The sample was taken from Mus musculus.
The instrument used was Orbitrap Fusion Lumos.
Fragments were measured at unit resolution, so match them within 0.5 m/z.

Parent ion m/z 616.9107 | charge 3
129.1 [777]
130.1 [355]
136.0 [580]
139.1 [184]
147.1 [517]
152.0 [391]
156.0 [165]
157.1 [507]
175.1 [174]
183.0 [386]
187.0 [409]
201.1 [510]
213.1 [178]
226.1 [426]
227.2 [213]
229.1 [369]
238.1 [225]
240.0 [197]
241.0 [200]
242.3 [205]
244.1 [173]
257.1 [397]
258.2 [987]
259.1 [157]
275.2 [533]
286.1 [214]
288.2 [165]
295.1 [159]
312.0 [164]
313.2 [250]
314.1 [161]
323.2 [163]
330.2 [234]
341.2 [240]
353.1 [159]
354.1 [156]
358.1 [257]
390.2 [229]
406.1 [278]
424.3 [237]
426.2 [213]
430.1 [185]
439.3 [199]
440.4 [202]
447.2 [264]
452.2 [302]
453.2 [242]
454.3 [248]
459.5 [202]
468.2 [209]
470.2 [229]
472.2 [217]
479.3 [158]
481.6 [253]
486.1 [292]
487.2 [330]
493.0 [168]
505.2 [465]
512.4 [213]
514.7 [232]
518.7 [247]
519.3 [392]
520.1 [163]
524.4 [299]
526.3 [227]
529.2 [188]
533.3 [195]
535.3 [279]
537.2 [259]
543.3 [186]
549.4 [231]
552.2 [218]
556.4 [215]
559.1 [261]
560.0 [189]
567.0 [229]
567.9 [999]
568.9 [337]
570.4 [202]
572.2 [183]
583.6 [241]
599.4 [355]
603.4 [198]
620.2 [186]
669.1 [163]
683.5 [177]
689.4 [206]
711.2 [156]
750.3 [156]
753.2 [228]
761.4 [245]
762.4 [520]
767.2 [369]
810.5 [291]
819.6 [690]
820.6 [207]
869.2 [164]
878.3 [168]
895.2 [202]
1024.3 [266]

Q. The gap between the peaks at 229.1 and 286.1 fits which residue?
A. The gap is 57.0, which matches glycine (G), residue mass 57.0.

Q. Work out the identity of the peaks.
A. y1 (147.1) | y2 (275.2) | y3 (390.2) | y4 (505.2) | y5 (620.2) | y6 (767.2) | b2 (229.1) | b3 (286.1) | y1-H2O (129.1) | y2-H2O (257.1) | y6-NH3 (750.3) | a2 (201.1) | a3 (258.2)

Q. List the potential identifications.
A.
- LDGES[Phospho]DKEQFDDDQK - 99%

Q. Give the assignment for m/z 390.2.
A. m/z 390.2 is identified as y3, representing the last 3 residues (DQK), charge 1+.